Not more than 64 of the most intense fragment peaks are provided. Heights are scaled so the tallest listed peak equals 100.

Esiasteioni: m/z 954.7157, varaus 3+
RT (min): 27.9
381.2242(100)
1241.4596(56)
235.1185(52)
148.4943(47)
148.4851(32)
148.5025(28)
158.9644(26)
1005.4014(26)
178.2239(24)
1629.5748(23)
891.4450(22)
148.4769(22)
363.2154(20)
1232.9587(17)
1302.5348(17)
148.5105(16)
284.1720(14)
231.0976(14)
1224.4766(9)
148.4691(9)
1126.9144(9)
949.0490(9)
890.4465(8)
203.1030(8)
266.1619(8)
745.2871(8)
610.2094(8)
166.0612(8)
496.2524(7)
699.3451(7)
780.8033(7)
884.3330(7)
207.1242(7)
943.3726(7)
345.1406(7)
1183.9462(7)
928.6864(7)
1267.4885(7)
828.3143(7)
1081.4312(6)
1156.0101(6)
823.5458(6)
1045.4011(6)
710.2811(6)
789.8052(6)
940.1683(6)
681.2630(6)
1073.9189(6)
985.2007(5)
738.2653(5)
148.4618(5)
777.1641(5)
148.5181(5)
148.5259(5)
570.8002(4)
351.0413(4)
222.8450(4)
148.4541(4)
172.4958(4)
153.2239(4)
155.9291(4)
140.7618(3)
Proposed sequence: TENAGDQHGGGGGGGSGAAGGGGGENYDDPHK, carrying a sodium ion in place of a proton (+21.982 Da) at an undetermined site (0.40)
Neutral mass: 2861.125 Da
Matched peaks: 203.1030 a_2 | 231.0976 b_2 | 266.1619 y_2-H2O | 284.1720 y_2 | 345.1406 b_3 | 363.2154 y_3-H2O | 381.2242 y_3 | 496.2524 y_4 | 610.2094 b_6 | 681.2630 b_16++ | 738.2653 b_7 | 745.2871 b_18++ | 780.8033 b_19++ | 1183.9462 b_28++ | 1241.4596 b_29++ | 1302.5348 y_13

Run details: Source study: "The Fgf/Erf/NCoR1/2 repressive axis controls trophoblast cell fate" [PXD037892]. The biological source of the sample is Mus musculus. Sample details: strain: TSGFP trophoblast stem cell line; material: trophoblast stem cells; genotype: Tbl1x-3xFlag overexpression; treatment: PD0325901; dose: 3 µM; extract: anti-FLAG co-immunoprecipitation of nuclear extract, on-bead digest; method: Orbitrap Fusion Lumos. Cleavage enzyme: trypsin. Peptide fragmentation: HCD.